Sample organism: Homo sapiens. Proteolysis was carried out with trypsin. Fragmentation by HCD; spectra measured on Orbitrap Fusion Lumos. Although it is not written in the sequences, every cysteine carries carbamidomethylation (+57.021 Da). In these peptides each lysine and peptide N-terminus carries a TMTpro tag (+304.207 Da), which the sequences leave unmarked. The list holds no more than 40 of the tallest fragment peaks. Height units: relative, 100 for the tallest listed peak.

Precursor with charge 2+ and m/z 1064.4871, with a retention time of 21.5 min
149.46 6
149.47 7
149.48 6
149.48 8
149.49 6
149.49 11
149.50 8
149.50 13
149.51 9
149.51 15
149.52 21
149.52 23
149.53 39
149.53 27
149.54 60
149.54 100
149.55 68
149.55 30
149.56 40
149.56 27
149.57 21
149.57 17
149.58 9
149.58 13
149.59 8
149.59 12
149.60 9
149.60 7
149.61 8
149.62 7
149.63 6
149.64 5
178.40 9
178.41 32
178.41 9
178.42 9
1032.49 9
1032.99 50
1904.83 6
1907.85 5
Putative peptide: NM[+15.9949]EVYLGEEYCGTSR
Confidence in the match: about even, 60%
Alternatives: none close
Observed mass: 2126.960 Da
Matched peaks:
1032.49  p-64^2+